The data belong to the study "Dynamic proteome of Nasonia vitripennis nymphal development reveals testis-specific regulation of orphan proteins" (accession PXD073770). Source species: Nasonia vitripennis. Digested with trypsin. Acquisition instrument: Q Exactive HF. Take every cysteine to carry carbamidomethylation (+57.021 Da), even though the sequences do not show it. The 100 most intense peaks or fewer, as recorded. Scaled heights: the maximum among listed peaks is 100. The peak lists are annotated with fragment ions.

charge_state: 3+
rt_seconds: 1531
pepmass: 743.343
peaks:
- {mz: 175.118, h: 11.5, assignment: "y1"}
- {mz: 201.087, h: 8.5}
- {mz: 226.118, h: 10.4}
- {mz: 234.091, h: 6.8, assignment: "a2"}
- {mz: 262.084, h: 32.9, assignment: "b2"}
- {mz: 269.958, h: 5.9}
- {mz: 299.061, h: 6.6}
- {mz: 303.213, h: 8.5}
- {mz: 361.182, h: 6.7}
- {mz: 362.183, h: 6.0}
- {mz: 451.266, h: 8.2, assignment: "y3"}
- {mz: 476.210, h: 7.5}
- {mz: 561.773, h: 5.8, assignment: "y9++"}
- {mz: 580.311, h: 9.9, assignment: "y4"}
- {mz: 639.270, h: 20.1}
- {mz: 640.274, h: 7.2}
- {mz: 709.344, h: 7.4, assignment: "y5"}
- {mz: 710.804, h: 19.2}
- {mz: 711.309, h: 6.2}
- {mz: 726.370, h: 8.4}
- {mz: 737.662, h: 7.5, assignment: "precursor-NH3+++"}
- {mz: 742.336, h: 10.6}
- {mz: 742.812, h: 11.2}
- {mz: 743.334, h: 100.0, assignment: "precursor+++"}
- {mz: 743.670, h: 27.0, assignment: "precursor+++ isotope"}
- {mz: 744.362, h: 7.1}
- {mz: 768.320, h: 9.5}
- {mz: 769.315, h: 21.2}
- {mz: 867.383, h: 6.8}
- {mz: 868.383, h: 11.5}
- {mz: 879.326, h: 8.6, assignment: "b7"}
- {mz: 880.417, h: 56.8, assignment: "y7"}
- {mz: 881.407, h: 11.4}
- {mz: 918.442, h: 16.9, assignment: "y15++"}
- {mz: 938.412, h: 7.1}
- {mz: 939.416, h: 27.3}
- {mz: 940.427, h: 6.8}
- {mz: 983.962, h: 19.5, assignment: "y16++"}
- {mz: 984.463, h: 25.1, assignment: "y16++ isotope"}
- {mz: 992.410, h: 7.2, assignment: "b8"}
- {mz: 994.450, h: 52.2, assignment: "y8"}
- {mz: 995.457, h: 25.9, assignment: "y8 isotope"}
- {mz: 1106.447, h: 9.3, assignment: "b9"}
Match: TCMNKDEINKNGNEEYIR (99%)
Modifications: only the fixed ones
Chemical formula: C90H146N28O34S2
Matched intensity: 64%
Bonds covered: 11 of 17
Species: Nasonia vitripennis